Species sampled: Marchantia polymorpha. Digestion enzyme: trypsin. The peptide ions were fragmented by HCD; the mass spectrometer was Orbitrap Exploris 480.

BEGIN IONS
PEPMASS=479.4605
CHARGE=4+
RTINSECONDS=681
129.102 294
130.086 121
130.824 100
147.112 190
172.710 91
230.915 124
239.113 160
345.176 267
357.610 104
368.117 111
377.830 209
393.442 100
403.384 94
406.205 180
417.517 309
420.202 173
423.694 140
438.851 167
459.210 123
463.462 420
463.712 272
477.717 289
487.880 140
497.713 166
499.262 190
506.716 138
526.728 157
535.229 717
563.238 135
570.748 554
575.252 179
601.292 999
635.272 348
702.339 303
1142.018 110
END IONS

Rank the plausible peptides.
RVTEDTHDDAEM[+15.9949]HQSK, 99%

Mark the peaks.
mz,ion
129.102,y1-H2O
130.086,y1-NH3
147.112,y1
239.113,TH internal
345.176,y3-NH3
368.117,HDD internal
420.202,b7++
423.694,y7++
438.851,y11+++
463.462,prec-CH4SO++++
463.712,prec-CH4SO++++ M+1
477.717,b8++
499.262,y4
535.229,b9++
570.748,b10++
601.292,b5
635.272,b11++
702.339,b6